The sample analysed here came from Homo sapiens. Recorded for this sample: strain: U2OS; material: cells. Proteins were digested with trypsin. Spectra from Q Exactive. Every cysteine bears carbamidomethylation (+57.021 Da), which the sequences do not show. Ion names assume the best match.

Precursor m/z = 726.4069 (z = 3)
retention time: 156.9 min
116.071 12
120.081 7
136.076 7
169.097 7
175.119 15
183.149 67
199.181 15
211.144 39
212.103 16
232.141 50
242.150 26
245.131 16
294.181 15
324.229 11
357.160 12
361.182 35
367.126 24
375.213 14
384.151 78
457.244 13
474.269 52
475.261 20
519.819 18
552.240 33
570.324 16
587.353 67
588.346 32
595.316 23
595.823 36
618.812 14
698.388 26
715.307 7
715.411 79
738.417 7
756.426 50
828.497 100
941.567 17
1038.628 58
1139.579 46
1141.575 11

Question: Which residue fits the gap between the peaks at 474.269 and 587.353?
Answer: The gap equals 113.084 and corresponds to leucine or isoleucine (L/I), which has a residue mass of 113.084.

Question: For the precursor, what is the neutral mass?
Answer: Mass (neutral) 2176.199 Da, computed as (m/z − 1.00728) × 3.

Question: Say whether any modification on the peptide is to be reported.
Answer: None.

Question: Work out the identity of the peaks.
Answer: y1 +R 175.119 | y2 +G 232.141 | y3 +E 361.182 | y4 +L 474.269 | y5 +L 587.353 | y5^2+ 294.181 | y6 +Q 715.411 | y7 +L 828.497 | y8 +I 941.567 | y9 +P 1038.628 | y9^2+ 519.819 | b2 +LP 211.144 | b3 +L 324.229 | b5 +TY 588.346 | b7 +PA 756.426 | b11 1139.579 | y4-NH3 457.244 | y6-NH3 698.388 | b5-H2O 570.324 | b7-H2O 738.417 | a2 183.149 | PA internal 169.097 | PN internal 212.103 | LQ internal 242.150 | PNGD internal 384.151 | PAPNGD internal 552.240 | immonium Y 136.076

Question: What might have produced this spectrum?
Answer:
1. LPLTYPAPNGDPILQLLEGR 0.99

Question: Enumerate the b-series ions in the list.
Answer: b2, b3, b5, b7 and b11.

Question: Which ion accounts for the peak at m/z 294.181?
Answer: Identity of m/z 294.181: y5^2+ - the last 5 residues (LLEGR), charge 2+.

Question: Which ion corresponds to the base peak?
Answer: You are looking at y7 at m/z 828.497, which corresponds to the last 7 residues (LQLLEGR), charge 1+.